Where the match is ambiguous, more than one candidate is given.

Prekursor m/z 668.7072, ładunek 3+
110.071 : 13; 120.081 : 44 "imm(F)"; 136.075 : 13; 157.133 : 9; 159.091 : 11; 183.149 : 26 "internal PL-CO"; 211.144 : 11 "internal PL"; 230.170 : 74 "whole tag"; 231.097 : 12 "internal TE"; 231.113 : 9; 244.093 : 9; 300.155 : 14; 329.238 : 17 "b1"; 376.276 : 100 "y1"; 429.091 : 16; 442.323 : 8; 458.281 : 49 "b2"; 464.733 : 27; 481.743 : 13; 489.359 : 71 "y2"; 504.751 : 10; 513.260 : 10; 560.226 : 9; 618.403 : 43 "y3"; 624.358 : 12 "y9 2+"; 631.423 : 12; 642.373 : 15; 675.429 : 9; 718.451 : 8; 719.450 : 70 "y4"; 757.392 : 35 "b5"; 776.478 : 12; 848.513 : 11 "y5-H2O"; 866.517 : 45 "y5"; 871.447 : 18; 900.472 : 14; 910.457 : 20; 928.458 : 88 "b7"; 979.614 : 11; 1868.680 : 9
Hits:
1. [TMT6plex]-VEPSDNGPLFTELK[TMT6plex] (0.99)
Chemical formula: C85[13C]8H148N18[15N]2O28
Calculated monoisotopic mass: 2003.0981 Da
Error: +0.8 ppm
Share of listed intensity explained: 70%
Observed mass: 2003.100 Da
Order not shown by the fragments: P3-D5, N6-G7, P8-L9

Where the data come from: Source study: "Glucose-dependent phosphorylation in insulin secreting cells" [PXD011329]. Derived from Rattus norvegicus. RIPA lysis, TCEP reduction, iodoacetamide alkylation, methanol/chloroform precipitation, trypsin/LysC digestion, TMT10plex labelling and pooling, TiO2 phosphopeptide enrichment; nano RP-LC MS/MS on an LTQ Orbitrap Elite with C18 PepMap columns. The sample: strain: INS-1E; material: cell lysate; medium: Krebs-Ringer bicarbonate HEPES buffer; multiplexed conditions: high glucose 16.7 mM and low glucose 2.5 mM at 5, 30 and 60 min. Digestion protease: trypsin. Spectra from LTQ Orbitrap Elite.